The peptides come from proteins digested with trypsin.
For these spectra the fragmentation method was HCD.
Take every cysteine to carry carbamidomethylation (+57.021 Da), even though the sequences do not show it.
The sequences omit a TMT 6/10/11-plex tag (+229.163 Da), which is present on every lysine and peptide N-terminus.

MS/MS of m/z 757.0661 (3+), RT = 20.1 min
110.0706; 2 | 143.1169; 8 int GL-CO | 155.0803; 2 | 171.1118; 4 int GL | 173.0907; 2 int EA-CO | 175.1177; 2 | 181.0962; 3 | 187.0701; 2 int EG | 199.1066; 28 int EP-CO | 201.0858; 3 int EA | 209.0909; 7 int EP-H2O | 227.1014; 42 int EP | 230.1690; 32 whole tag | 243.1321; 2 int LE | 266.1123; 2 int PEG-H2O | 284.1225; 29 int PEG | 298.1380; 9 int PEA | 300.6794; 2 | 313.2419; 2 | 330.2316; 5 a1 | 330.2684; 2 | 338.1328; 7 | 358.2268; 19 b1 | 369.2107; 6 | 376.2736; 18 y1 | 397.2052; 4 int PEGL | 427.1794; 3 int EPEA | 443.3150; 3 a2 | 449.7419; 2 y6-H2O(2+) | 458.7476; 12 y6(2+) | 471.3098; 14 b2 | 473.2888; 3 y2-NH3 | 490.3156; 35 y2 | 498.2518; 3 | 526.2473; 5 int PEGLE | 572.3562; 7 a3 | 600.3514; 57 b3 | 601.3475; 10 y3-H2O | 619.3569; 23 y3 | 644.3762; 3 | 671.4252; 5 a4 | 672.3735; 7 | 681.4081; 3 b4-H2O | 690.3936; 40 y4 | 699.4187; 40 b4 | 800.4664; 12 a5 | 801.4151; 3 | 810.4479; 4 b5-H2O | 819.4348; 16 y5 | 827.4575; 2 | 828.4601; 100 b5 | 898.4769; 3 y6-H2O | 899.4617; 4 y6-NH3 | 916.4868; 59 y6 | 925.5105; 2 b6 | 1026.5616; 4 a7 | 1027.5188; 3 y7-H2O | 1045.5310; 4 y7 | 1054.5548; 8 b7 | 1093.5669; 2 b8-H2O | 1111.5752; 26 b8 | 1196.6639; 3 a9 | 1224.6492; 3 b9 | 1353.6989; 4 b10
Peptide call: QLEVEPEGLEPEAENK
Certainty: firm, 99%
Mods: only the fixed ones
Formula: C93[13C]8H163N21[15N]2O35
Theoretical neutral mass: 2268.1891 Da
Mass error: -5.6 ppm
Explained intensity: 94%
Residues the ladder does not order: none